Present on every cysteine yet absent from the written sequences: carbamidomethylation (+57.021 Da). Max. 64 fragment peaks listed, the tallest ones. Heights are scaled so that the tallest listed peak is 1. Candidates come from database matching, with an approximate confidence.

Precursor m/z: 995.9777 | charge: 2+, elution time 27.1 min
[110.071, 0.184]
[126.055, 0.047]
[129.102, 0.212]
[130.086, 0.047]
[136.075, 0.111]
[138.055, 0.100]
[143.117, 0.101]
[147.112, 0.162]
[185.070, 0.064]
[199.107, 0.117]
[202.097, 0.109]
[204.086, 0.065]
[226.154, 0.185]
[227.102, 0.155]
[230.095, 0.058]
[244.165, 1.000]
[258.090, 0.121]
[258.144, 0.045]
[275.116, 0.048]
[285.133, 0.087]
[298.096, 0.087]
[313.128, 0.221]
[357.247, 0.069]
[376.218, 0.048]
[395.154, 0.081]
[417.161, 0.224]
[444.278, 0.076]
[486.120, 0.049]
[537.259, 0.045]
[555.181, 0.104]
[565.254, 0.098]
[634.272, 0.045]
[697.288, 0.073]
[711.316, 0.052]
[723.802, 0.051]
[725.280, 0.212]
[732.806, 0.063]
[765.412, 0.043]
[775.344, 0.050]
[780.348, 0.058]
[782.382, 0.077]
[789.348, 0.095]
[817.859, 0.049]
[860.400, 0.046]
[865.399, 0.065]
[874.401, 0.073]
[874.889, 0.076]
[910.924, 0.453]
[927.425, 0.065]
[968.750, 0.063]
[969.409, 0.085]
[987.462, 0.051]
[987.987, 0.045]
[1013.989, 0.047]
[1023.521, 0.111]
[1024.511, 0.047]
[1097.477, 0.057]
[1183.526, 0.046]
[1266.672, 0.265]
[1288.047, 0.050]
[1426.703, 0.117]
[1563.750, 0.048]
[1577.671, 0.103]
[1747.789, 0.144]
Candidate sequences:
- GLPCHCPFKEGTYSLPK: 0.99
Modified residues: only the fixed ones
Molecular formula: C89H135N23O25S2
Calculated monoisotopic mass: 1989.9441 Da
Species: Homo sapiens
Annotated peaks:
147.112 → y1
244.165 → y2
357.247 → y3
444.278 → y4
765.412 → y7
1266.672 → y11
1426.703 → y12
1563.750 → y13
782.382 → y13 2+
910.924 → y15 2+
565.254 → b5
725.280 → b6
969.409 → b8
817.859 → b14 2+
1747.789 → b15
874.401 → b15 2+
129.102 → y1-H2O
130.086 → y1-NH3
226.154 → y2-H2O
865.399 → b15-H2O 2+
143.117 → a2
537.259 → a5
697.288 → a6
987.462 → parent-NH3 2+
230.095 → internal-PC-CO
258.090 → internal-PC
258.144 → internal-KE
298.096 → internal-CH
555.181 → internal-PCHC
110.071 → Imm-H
136.075 → Imm-Y

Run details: The biological source of the sample is Homo sapiens. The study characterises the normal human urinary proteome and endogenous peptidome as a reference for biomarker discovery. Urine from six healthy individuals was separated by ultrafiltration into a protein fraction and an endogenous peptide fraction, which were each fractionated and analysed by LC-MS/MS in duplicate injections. Conditions of this sample: material: urine; clinical group: healthy; extract: protein fraction (ultrafiltration retentate, digested); fraction: fraction 7-9; method: LC-MS/MS, Q Exactive. The fragmentation method was HCD.